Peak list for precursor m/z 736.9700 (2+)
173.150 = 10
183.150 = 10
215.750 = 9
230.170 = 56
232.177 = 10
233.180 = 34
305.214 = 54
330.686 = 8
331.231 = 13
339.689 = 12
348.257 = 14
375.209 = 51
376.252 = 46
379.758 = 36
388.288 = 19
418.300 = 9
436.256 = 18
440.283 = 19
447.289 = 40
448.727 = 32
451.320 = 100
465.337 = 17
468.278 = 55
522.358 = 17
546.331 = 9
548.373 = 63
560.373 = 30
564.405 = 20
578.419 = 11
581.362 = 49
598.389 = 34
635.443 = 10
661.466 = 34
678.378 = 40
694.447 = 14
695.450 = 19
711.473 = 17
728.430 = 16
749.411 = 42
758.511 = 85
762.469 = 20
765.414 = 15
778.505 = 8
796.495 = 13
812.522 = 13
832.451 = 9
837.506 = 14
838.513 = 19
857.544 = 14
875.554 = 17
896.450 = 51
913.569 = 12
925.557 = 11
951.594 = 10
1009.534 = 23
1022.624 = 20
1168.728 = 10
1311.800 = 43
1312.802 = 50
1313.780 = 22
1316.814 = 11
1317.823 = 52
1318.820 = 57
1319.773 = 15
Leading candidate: [TMTpro]-AALTTLFK[TMTpro] 0.99
Mass error: -0.3 ppm; Explained intensity: 29%; Bond coverage: 7 of 7; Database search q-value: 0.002; Protein: Cytosolic non-specific dipeptidase (CNDP2, Q96KP4); Position in protein: 2-9; Observed mass: 1471.925 Da
Marked peaks:
305.214  whole tag
348.257  a_1
376.252  b_1
447.289  b_2
451.320  y_1
560.373  b_3
581.362  y_2-NH3
598.389  y_2
694.447  y_3-NH3
711.473  y_3
762.469  b_5
812.522  y_4
857.544  b_6-H2O
875.554  b_6
913.569  y_5
1022.624  b_7

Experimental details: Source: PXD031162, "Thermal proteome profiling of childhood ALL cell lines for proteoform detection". The biological material was derived from Homo sapiens. Sample conditions: material: cells; health: childhood B cell precursor acute lymphoblastic leukemia; extract: soluble protein after heat treatment; fraction: 56. Protein digestion was performed with trypsin. These are HCD spectra acquired on Q Exactive HF.